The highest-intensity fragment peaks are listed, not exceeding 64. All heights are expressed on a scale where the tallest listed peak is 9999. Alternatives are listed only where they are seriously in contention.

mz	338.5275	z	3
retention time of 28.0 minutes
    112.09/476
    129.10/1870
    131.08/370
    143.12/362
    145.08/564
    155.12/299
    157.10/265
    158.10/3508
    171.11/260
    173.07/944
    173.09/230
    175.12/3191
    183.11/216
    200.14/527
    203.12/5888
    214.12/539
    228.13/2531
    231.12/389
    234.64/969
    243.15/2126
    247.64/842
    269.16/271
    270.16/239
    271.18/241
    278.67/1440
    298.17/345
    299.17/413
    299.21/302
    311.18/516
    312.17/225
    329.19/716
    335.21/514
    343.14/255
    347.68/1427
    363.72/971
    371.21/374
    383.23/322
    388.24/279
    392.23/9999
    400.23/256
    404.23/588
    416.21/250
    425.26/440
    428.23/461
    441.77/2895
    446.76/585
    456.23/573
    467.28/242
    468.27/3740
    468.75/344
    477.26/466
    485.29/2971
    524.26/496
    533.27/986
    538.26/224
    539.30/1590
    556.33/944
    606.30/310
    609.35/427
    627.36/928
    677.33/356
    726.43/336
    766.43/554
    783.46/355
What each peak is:
392.23	y8(2+)
203.12	a2
468.27	y4-NH3
175.12	y1
485.29	y4
441.77	y9(2+)
228.13	internal-GGL
243.15	y4(2+)
129.10	internal-VG-CO
539.30	y5-NH3
278.67	y5(2+)
363.72	y7(2+)
234.64	y4-NH3(2+)
556.33	y5
766.43	y8-NH3
214.12	internal-VGG
311.18	internal-PGR
335.21	y6(2+)
112.09	immonium R-NH3
299.17	internal-GGLA
231.12	b2
371.21	y3-NH3
143.12	internal-GL-CO
783.46	y8
388.24	y3
157.10	internal-VG
171.11	internal-GL
467.28	y4-H2O
270.16	y5-NH3(2+)
Match: MVGGLAPGRR (secure, 99%)
PTMs: none | Formula: C42H76N16O11S | Bonds covered: 8 of 9 | Taxon: Homo sapiens | Order not shown by the fragments: G8-R9

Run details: The sample under study is from Homo sapiens. The sample: clinical group: histologically normal; time: adult; material: spinal cord; extract: basic reversed-phase peptide fractionation; method: basic reversed-phase fractionation, LTQ Orbitrap Elite; fraction: 12. Fragmentation was done with HCD.